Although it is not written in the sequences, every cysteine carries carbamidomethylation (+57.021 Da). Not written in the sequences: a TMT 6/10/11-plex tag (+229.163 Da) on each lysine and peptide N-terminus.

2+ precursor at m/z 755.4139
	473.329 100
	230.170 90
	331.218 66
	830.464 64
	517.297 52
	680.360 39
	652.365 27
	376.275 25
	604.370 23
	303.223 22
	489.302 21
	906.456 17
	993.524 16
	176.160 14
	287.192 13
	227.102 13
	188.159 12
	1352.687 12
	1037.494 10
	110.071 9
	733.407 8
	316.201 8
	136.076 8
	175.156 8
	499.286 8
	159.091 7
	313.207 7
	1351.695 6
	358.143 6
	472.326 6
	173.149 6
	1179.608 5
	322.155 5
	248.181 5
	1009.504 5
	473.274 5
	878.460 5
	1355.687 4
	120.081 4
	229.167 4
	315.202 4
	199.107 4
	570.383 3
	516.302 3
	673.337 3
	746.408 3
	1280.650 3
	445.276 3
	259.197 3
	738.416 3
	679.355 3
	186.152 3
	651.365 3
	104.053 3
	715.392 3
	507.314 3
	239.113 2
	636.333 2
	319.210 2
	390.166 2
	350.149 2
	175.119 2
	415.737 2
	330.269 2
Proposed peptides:
* TWYPEMPK (confident)
Mods: only the fixed ones; Share of listed intensity explained: 79%; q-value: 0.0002; From protein: Complement component 4 binding protein alpha (LOC100855476, A0A8C0YYV5); Protein's organism: Canis lupus
Explained peaks:
m/z 104.05: imm. M
m/z 136.08: imm. Y
m/z 159.09: imm. W
m/z 199.11: internal PE-CO
m/z 227.10: internal PE
m/z 230.17: tag ion
m/z 303.22: a(1)
m/z 322.16: internal WY-CO
m/z 331.22: b(1)
m/z 350.15: internal WY
m/z 358.14: internal PEM
m/z 376.28: y(1)
m/z 390.17: internal YPE
m/z 415.74: y(5)²⁺
m/z 473.33: y(2)
m/z 489.30: a(2)
m/z 499.29: b(2)-H2O
m/z 517.30: b(2)
m/z 604.37: y(3)
m/z 652.37: a(3)
m/z 680.36: b(3)
m/z 733.41: y(4)
m/z 746.41: precursor-H2O²⁺
m/z 830.46: y(5)
m/z 878.46: a(5)
m/z 906.46: b(5)
m/z 993.52: y(6)
m/z 1009.50: a(6)
m/z 1037.49: b(6)
m/z 1179.61: y(7)

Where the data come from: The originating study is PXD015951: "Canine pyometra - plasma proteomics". The sample comes from Canis lupus familiaris. Recorded for this sample: material: blood plasma. Protein digestion was performed with trypsin. Spectra were acquired on Q Exactive Plus.